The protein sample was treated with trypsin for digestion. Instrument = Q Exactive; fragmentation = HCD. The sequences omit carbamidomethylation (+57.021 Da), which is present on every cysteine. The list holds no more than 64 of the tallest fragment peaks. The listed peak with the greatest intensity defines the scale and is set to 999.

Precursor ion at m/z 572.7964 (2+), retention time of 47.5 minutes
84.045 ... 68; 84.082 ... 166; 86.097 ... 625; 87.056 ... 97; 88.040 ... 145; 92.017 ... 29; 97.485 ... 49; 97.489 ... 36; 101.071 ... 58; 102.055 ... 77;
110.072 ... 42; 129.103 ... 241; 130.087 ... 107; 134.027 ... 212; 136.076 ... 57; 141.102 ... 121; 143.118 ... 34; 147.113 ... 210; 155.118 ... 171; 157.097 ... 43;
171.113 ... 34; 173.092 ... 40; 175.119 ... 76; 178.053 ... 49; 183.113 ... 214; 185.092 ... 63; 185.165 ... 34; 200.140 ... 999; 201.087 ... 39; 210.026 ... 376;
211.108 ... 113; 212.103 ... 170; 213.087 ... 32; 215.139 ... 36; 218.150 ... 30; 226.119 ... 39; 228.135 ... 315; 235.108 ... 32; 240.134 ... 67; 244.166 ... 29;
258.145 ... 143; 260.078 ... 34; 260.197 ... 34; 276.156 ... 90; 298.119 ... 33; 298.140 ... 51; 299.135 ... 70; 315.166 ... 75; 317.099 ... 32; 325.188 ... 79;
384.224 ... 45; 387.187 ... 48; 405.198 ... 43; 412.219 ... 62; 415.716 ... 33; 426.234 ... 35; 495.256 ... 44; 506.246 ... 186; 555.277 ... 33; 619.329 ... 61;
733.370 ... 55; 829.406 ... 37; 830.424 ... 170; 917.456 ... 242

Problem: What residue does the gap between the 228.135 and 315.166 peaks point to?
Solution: Spacing 87.031 -> serine (S), residue mass 87.032.

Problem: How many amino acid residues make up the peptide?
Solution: Length: 10 residues.

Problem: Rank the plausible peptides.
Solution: NISPNITEEK, probability 0.99

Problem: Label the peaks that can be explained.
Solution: {"200.140": "a2", "86.097": "Imm-L/I", "228.135": "b2", "917.456": "y8", "129.103": "y1-18", "147.113": "y1", "506.246": "y4", "830.424": "y7", "212.103": "internal-PN", "84.082": "Imm-K-17", "258.145": "y2-18", "211.108": "b2-17", "130.087": "y1-17", "87.056": "a1", "276.156": "y2", "325.188": "internal-PNI", "102.055": "Imm-E", "315.166": "b3", "299.135": "internal-SPN", "84.045": "Imm-E-18", "185.092": "internal-SP", "412.219": "b4", "619.329": "y5", "733.370": "y6", "298.140": "b3-17", "387.187": "y3-18", "384.224": "a4", "157.097": "internal-SP-28", "405.198": "y3", "215.139": "internal-IT", "426.234": "internal-PNIT", "555.277": "internal-PNITE", "415.716": "y7(2+)"}

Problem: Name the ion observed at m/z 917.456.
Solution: The ion observed at m/z 917.456 is y8. It represents the last 8 residues (SPNITEEK), charge 1+.

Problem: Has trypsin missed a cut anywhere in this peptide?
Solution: There are none.

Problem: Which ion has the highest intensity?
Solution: m/z 200.140 is assigned as a2, that is, the first 2 residues (NI), charge 1+, minus CO.

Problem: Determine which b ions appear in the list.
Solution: b2, b3 and b4.